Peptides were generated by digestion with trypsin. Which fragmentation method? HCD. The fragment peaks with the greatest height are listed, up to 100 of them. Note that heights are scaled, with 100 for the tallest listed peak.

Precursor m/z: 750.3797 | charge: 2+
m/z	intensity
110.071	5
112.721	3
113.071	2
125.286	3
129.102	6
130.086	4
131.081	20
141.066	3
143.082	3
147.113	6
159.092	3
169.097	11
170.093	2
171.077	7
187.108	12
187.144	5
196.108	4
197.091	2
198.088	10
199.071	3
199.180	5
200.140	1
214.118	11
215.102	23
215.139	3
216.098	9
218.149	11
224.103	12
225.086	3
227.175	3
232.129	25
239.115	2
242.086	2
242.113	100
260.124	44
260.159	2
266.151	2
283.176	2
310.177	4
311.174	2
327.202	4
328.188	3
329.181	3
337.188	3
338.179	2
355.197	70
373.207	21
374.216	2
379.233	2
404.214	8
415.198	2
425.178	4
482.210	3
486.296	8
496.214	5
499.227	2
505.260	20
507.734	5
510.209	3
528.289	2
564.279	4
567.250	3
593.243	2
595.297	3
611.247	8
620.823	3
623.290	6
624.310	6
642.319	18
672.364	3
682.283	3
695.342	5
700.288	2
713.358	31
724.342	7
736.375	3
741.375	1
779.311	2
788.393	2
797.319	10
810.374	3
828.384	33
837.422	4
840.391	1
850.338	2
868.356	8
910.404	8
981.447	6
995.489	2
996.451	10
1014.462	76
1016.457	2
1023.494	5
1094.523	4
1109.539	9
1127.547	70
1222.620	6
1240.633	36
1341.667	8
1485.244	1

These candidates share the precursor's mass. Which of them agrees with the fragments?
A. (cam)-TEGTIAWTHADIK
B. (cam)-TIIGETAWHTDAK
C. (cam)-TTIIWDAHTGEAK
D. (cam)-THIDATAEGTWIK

Answer: C, (cam)-TTIIWDAHTGEAK.

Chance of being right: 0.85
Ion assignments: 110.07 -> Imm-H, 129.10 -> y1-H2O, 130.09 -> y1-NH3, 131.08 -> a1, 147.11 -> y1, 159.09 -> Imm-W, 187.14 -> int. TI-CO, 199.18 -> int. II-CO, 200.14 -> y2-H2O, 215.14 -> int. TI, 218.15 -> y2, 227.18 -> int. II, 232.13 -> a2, 239.12 -> int. HT, 242.11 -> b2-H2O, 260.12 -> b2, 329.18 -> y3-H2O, 355.20 -> b3-H2O, 373.21 -> b3, 404.21 -> y4, 415.20 -> int. IWD, 425.18 -> int. DAHT, 486.30 -> b4, 499.23 -> y9-NH3 2+, 505.26 -> y5, 507.73 -> y9 2+, 510.21 -> int. WDAH, 564.28 -> y10 2+, 620.82 -> y11 2+, 624.31 -> y6-H2O, 642.32 -> y6, 695.34 -> y7-H2O, 713.36 -> y7, 741.38 -> p-H2O 2+, 810.37 -> y8-H2O, 828.38 -> y8, 995.49 -> b8, 996.45 -> y9-H2O, 1014.46 -> y9, 1109.54 -> y10-H2O, 1127.55 -> y10, 1222.62 -> y11-H2O, 1240.63 -> y11, 1341.67 -> y12